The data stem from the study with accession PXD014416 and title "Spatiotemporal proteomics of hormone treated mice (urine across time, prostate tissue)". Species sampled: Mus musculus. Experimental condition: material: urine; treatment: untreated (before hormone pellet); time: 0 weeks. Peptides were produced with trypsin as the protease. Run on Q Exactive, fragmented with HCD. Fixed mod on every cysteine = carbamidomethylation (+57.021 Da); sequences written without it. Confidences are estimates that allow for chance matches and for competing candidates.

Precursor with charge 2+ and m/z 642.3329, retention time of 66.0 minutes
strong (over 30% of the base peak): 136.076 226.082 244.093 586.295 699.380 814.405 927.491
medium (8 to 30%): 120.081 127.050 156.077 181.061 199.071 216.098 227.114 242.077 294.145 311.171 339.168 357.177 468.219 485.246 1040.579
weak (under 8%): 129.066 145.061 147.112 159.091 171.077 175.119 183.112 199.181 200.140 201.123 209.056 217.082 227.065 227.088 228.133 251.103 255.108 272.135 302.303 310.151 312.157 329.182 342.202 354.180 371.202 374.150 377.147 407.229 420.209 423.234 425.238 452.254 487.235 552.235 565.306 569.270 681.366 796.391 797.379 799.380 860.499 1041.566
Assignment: ENIIDLTNVN[-17.0265]R (prob. 0.75)
Measured neutral mass: 1282.651 Da
Labelled peaks: 175.119: y1 | 272.135: y2 | 371.202: y3 | 485.246: y4 | 586.295: y5 | 699.380: y6 | 814.405: y7 | 927.491: y8 | 1040.579: y9 | 244.093: b2 | 357.177: b3 | 255.108: y2-NH3 | 354.180: y3-NH3 | 468.219: y4-NH3 | 569.270: y5-NH3 | 681.366: y6-H2O | 796.391: y7-H2O | 797.379: y7-NH3 | 226.082: b2-H2O | 227.065: b2-NH3 | 339.168: b3-H2O | 452.254: b4-H2O | 216.098: a2 | 329.182: a3 | 200.140: int NI-CO | 228.133: int NI | 342.202: int IID